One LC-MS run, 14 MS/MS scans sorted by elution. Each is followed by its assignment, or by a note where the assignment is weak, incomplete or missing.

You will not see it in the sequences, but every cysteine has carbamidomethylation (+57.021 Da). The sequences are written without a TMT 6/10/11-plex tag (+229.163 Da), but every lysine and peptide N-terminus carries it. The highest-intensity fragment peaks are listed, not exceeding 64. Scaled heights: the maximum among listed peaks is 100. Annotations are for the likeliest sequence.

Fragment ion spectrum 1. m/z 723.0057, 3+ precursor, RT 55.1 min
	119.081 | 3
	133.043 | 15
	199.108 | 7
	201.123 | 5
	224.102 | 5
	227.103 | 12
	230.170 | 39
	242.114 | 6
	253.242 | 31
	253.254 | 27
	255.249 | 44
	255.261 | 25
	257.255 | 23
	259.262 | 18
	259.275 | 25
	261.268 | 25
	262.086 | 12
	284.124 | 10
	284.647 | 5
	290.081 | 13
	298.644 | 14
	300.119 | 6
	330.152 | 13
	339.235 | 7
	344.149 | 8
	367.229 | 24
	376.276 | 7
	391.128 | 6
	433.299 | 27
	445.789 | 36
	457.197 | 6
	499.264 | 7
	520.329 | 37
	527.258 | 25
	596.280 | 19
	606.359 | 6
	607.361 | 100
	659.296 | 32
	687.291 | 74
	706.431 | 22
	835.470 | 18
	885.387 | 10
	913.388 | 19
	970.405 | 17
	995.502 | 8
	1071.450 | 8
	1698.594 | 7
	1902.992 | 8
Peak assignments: y1 376.276 | y2 433.299 | y3 520.329 | y4 607.361 | y5 706.431 | y6 835.470 | y7 995.502 | b1 367.229 | b2 527.258 | b3 687.291 | b3^2+ 344.149 | b5 913.388 | b5^2+ 457.197 | b6 970.405 | b7 1071.450 | a1 339.235 | a2 499.264 | a3 659.296 | a5 885.387 | int. PE-CO 199.108 | int. PE 227.103 | int. TC 262.086 | int. PEG 284.124 | int. CE 290.081 | int. TCE 391.128 | Imm-C(cam) 133.043 | intact tag 230.170
Putative peptide: HCCPEGTTCEVSSGK
Assignment confidence: high
Next best: none in contention

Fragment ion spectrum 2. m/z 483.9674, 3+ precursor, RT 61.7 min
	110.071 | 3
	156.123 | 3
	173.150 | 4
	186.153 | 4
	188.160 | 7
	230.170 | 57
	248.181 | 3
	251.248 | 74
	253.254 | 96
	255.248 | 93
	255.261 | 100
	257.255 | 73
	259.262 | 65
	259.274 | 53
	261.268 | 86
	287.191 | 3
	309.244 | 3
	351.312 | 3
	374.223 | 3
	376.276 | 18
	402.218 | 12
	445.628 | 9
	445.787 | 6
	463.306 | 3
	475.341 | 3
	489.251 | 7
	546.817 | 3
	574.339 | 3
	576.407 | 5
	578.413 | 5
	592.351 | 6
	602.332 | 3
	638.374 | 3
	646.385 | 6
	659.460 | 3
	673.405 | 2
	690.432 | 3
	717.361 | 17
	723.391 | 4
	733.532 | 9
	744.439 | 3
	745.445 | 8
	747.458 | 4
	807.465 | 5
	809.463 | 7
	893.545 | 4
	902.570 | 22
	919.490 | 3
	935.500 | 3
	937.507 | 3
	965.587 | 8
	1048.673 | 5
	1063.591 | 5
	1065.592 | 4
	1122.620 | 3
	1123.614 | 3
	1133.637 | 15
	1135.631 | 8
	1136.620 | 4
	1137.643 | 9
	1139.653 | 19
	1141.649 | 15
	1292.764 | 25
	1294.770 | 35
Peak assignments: y1 376.276 | y2 733.532 | y5 1048.673 | b1 287.191 | b2 402.218 | b3 489.251 | b4 602.332 | b5 717.361 | a2 374.223 | a4 574.339 | intact tag 230.170
Putative peptide: GDSIDKK
Assignment confidence: fairly high
Next best: none in contention

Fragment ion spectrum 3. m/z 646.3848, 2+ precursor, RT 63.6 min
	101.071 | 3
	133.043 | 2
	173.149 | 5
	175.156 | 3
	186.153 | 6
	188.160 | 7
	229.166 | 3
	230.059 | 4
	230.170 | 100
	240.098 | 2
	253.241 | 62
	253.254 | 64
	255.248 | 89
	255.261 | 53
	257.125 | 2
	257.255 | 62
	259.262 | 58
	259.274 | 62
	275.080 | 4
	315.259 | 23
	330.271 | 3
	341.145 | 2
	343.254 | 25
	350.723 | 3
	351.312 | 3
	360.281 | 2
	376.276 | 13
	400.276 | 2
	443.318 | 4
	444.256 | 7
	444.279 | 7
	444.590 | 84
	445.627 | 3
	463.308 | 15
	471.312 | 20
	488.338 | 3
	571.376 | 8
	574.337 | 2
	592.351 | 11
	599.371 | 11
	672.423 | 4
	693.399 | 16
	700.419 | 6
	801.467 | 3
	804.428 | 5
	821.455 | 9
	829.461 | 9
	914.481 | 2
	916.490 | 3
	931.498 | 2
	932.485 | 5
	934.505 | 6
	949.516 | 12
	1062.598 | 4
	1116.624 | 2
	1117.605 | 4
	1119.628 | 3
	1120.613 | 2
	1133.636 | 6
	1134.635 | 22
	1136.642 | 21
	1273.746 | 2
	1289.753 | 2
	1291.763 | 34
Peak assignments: y1 376.276 | y2 463.308 | y3 592.351 | y4 693.399 | y5 821.455 | y6 949.516 | b1 343.254 | b2 471.312 | b3 599.371 | b4 700.419 | b5 829.461 | b6 916.490 | y3-H2O 574.337 | y5-NH3 804.428 | y6-H2O 931.498 | y6-NH3 932.485 | a1 315.259 | a2 443.318 | a3 571.376 | a4 672.423 | a5 801.467 | p 1291.763 | Imm-Q 101.071 | intact tag 230.170
Putative peptide: LQQTESK
Assignment confidence: high
Next best: none in contention

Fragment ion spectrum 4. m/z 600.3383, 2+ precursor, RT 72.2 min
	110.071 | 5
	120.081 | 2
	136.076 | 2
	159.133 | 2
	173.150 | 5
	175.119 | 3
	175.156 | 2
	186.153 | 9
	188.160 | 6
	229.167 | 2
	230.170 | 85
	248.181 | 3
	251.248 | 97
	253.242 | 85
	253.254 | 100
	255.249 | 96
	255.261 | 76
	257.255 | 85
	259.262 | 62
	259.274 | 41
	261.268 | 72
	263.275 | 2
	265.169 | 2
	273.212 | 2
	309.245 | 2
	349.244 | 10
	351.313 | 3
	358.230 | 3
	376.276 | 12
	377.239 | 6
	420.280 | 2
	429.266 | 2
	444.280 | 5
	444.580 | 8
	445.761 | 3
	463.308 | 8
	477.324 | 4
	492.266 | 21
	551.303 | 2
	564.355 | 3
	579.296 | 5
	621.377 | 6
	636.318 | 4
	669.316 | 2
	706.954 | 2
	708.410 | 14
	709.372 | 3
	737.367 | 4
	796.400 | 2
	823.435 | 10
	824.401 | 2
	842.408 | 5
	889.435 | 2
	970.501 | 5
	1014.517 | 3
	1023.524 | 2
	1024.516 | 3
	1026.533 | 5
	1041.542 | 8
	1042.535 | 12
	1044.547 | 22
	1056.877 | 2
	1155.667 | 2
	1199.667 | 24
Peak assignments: y1 376.276 | y2 463.308 | y3 564.355 | y4 621.377 | y5 708.410 | y6 823.435 | b1 377.239 | b2 492.266 | b3 579.296 | b4 636.318 | b5 737.367 | b6 824.401 | a1 349.244 | a3 551.303 | a5 709.372 | a6 796.400 | p 1199.667 | Imm-F 120.081 | intact tag 230.170
Putative peptide: FDSGTSK
Assignment confidence: fairly high
Next best: none in contention

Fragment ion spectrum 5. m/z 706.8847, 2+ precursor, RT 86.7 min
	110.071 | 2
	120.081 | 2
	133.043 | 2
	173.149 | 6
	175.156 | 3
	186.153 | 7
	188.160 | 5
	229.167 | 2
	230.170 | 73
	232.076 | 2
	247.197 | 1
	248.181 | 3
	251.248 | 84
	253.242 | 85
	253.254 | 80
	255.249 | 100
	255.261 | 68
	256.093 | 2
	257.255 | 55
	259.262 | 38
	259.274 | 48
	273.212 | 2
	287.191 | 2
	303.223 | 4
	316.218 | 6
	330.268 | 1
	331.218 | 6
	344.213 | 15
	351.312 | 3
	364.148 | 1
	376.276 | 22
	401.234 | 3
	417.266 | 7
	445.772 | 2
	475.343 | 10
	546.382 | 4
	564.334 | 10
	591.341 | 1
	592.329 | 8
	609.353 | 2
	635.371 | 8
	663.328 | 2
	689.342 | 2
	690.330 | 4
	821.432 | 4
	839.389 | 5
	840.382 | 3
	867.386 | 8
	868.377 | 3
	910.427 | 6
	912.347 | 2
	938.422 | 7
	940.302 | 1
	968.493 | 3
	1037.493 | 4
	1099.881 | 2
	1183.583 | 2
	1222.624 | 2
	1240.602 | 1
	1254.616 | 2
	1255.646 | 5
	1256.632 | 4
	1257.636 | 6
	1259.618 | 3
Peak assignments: y1 376.276 | y2 475.343 | y3 546.382 | y5 821.432 | b1 344.213 | b3 592.329 | b5 867.386 | b6 938.422 | b7 1037.493 | b4-H2O 689.342 | b4-NH3 690.330 | a1 316.218 | a2 417.266 | a3 564.334 | a5 839.389 | a6 910.427 | Imm-F 120.081 | Imm-C(cam) 133.043 | intact tag 230.170
Putative peptide: NTFDCAVK
Assignment confidence: fairly high
Next best: none in contention

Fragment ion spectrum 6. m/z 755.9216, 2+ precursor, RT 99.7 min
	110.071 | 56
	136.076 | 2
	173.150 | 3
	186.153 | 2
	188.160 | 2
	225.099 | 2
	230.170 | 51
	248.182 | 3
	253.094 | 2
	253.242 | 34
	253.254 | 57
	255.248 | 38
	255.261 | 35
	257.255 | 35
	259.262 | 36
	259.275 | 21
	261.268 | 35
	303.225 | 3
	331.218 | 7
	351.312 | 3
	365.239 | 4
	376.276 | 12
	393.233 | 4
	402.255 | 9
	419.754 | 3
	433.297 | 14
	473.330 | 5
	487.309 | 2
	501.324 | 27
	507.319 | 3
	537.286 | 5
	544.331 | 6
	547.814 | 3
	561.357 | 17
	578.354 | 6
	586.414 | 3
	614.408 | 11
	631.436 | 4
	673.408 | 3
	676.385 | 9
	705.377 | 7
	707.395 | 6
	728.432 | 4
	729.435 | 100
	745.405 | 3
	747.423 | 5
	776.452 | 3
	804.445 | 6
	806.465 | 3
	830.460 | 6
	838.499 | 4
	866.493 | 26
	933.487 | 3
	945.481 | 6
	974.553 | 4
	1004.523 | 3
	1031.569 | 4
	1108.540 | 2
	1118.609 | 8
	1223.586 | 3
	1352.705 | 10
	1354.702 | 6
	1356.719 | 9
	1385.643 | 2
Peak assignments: y1 376.276 | y2 507.319 | y3 578.354 | y4 707.395 | y5 806.465 | y7 974.553 | y8 1031.569 | y9 1118.609 | b1 393.233 | b3 537.286 | b5 705.377 | b6 804.445 | b7 933.487 | b8 1004.523 | a1 365.239 | a6 776.452 | Imm-Y 136.076 | intact tag 230.170
Putative peptide: YSGPAVEAMK
Assignment confidence: fairly high
Next best: none in contention
Looks chimeric with: TAVIDHLNYDM(+15.99)ADQGK (3+, m/z 755.73): b2 402.255 | y2 433.297 | b3 501.324 | y3 561.357 | b4 614.408 | y4 676.385 | b5 729.435 | y5 747.423 | b6 866.493

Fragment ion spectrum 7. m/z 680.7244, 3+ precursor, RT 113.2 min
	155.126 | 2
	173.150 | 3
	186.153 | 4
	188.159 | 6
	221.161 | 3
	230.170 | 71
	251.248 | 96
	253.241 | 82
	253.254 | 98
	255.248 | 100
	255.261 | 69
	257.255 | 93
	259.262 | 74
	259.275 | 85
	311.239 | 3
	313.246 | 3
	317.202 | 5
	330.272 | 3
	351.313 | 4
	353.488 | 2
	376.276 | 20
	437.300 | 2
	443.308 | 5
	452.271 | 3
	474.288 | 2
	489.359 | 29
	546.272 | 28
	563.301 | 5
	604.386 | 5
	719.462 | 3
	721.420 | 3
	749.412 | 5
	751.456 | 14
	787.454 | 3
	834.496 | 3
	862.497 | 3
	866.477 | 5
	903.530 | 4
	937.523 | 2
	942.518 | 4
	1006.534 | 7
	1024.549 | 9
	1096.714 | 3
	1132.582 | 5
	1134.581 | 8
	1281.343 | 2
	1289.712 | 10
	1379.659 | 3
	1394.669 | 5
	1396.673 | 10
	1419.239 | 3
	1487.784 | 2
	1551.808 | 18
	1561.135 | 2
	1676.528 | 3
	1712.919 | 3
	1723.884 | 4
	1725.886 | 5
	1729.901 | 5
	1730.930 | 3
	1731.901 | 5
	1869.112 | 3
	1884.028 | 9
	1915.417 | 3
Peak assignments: y1 376.276 | y2 489.359 | y3 604.386 | y4 751.456 | y5 866.477 | y6 937.523 | y7 1024.549 | b1 317.202 | b3 546.272 | b4 903.530 | b4^2+ 452.271 | b8 1289.712 | b10 1551.808 | y7-H2O 1006.534 | intact tag 230.170
Putative peptide: SNDKLSADFDIK
Assignment confidence: fairly high
Next best: none in contention

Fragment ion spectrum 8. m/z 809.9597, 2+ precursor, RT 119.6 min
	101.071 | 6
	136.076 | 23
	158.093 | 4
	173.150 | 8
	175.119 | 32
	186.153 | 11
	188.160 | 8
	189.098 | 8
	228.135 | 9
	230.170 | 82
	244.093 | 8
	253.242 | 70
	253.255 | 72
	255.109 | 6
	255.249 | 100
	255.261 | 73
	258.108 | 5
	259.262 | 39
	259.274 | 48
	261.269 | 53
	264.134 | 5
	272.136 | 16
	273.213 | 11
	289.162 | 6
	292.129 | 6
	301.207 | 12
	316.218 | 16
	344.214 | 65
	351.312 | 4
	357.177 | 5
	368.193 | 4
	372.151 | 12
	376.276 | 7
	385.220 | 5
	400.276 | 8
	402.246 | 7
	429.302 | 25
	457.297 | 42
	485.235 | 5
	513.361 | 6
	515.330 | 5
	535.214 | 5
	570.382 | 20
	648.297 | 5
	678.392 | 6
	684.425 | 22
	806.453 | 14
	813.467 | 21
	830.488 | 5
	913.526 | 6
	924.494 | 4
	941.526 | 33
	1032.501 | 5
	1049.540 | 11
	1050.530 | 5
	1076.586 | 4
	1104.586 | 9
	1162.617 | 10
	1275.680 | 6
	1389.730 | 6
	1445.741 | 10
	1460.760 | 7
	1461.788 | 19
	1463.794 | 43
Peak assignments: y1 175.119 | y2 289.162 | y3 402.246 | y4 515.330 | y5 678.392 | y6 806.453 | y8 1049.540 | y9 1162.617 | b1 344.214 | b2 457.297 | b3 570.382 | b4 684.425 | b5 813.467 | b6 941.526 | b7 1104.586 | y1-NH3 158.093 | y2-NH3 272.136 | y3-NH3 385.220 | b6-NH3 924.494 | a1 316.218 | a2 429.302 | a6 913.526 | int. INE 357.177 | int. NEQ 372.151 | int. INEQ 485.235 | int. NEQY 535.214 | Imm-Q 101.071 | Imm-Y 136.076 | intact tag 230.170
Putative peptide: NIINEQYILNR
Assignment confidence: high
Next best: none in contention

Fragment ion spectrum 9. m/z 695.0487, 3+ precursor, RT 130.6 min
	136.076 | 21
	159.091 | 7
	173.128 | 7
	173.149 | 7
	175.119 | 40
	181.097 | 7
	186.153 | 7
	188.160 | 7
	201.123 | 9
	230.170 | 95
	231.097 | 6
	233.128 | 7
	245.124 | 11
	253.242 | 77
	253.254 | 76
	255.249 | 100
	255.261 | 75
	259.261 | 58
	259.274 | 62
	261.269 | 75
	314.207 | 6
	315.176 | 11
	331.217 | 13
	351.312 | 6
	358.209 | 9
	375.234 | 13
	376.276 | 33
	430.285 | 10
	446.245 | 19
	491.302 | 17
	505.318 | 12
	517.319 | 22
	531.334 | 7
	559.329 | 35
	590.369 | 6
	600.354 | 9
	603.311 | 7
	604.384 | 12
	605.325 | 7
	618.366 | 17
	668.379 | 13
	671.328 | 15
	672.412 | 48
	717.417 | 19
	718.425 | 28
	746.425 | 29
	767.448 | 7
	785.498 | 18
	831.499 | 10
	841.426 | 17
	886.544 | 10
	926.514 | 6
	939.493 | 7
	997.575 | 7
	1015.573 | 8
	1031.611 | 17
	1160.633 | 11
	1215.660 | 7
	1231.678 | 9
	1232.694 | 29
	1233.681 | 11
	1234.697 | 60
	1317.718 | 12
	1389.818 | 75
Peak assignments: y1 376.276 | y2 491.302 | y3 604.384 | y4 767.448 | y6 939.493 | b2 430.285 | b3 517.319 | b4 618.366 | b5 746.425 | b4-H2O 600.354 | b7-H2O 926.514 | a4 590.369 | a5 718.425 | Imm-Y 136.076 | intact tag 230.170
Putative peptide: SLSTQPTSLGDYIDK
Assignment confidence: fairly high
Next best: none in contention

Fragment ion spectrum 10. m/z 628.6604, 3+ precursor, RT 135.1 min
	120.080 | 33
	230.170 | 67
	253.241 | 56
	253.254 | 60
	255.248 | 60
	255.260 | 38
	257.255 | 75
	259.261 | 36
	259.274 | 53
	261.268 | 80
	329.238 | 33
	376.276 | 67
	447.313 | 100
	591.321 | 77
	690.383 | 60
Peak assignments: y1 376.276 | y2 447.313 | b1 329.238 | b3 591.321 | b4 690.383 | intact tag 230.170
Putative peptide: VMMVSAEDMDVAK
Assignment confidence: fairly high
Next best: none in contention

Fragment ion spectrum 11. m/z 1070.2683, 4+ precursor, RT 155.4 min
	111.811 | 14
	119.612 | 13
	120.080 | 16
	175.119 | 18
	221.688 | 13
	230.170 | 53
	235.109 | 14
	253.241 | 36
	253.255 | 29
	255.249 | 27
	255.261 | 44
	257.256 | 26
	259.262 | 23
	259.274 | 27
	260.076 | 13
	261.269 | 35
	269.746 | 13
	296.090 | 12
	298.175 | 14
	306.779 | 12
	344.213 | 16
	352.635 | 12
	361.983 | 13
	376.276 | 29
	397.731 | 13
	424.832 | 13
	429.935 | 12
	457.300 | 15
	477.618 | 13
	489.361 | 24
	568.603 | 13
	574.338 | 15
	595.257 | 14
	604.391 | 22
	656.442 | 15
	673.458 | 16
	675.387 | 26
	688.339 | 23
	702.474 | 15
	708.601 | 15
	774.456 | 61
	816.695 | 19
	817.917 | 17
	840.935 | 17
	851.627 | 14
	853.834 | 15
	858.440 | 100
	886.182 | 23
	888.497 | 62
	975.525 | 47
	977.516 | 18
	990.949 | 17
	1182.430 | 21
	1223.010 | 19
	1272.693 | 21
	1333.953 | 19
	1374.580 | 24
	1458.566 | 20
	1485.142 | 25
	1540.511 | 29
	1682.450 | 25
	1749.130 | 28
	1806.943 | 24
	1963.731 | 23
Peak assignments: y1 175.119 | b4 574.338 | b5 675.387 | b6 774.456 | b7 888.497 | b8 975.525 | b11 1272.693 | y7-CH4SO 688.339 | y9-CH4SO 858.440 | Imm-F 120.080 | intact tag 230.170
Putative peptide: LSGSTVNSPSLIISQADFADEGNYICTATNAVGM(+15.99)GTSQR
Assignment confidence: low
Next best: none in contention

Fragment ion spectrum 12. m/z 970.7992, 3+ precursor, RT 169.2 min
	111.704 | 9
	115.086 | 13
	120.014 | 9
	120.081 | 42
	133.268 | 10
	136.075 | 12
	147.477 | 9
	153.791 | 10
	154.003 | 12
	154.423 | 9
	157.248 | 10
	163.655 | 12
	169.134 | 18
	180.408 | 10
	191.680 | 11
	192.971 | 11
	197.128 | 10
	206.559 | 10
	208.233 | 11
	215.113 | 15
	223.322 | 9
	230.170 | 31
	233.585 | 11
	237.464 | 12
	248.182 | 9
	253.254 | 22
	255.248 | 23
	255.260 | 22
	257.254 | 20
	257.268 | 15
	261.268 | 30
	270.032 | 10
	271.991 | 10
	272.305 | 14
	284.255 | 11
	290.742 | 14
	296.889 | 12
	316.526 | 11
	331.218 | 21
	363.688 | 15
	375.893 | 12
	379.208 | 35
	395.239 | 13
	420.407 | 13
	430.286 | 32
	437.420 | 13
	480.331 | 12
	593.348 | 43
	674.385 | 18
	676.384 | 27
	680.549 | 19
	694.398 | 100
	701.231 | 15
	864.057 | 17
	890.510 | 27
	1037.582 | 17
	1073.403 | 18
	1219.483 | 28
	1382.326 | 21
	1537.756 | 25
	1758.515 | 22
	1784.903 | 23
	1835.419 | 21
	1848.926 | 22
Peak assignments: y3 379.208 | y10 1219.483 | b1 331.218 | b2 430.286 | b3 593.348 | b4 694.398 | b6 890.510 | b7 1037.582 | y2-NH3 215.113 | b4-H2O 676.384 | Imm-F 120.081 | Imm-Y 136.075 | intact tag 230.170
Putative peptide: TVYTPVFGVPQGSEYFNDDADFGR
Assignment confidence: fairly high
Next best: none in contention

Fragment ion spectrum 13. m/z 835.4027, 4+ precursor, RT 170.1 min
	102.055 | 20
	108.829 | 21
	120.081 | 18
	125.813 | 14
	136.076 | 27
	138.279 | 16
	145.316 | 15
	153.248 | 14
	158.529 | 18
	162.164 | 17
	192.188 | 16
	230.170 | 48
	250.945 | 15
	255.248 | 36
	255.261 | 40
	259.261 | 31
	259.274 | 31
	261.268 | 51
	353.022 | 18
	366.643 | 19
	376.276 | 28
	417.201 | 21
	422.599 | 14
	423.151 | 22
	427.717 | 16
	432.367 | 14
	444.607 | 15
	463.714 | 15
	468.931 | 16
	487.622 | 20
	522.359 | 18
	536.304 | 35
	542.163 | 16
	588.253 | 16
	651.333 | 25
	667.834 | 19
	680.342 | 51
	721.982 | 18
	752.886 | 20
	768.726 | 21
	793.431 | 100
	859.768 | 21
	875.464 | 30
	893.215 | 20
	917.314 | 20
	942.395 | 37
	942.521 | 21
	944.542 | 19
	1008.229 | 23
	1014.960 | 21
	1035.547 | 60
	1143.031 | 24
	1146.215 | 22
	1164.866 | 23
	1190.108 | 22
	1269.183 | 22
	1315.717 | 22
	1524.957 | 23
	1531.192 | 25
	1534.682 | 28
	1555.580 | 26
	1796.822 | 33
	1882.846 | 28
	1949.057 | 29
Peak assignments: y1 376.276 | y2 536.304 | y3 651.333 | y5 942.395 | b4 680.342 | b5 793.431 | b7 1035.547 | Imm-E 102.055 | Imm-Y 136.076 | intact tag 230.170
Putative peptide: YDATLIEINPMTEGATGQVYCMDCK
Assignment confidence: fairly high
Next best: none in contention

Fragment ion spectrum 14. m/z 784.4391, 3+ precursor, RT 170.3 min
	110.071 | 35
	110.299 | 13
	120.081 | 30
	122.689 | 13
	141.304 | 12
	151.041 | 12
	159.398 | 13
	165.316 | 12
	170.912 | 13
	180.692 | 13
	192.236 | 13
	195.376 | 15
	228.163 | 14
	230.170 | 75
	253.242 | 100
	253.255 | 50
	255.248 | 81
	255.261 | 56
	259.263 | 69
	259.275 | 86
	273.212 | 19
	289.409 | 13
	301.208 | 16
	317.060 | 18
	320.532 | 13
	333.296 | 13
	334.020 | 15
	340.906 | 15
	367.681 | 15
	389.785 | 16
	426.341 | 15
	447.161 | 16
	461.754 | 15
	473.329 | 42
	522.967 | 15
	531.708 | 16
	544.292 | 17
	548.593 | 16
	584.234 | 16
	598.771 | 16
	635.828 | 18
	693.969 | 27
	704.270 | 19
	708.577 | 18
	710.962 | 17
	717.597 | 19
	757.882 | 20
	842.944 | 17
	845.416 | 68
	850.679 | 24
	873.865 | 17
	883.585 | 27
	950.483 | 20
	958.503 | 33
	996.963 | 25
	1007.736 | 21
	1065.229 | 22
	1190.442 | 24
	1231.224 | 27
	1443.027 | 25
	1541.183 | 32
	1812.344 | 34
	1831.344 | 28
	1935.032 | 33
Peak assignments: y2 473.329 | b1 301.208 | b3 544.292 | b6 845.416 | b7 958.503 | a1 273.212 | Imm-F 120.081 | intact tag 230.170
Putative peptide: AQDTAELFFEDIRLPK
Assignment confidence: fairly high
Next best: none in contention

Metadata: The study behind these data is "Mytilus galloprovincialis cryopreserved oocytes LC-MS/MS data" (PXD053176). Biological source: Mytilus galloprovincialis. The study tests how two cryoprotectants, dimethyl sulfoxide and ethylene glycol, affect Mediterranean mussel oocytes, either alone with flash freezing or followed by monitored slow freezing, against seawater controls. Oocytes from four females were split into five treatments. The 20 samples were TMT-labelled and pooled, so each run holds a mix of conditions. The proteins were cleaved with trypsin. Mass spectrometer used: LTQ Orbitrap Elite.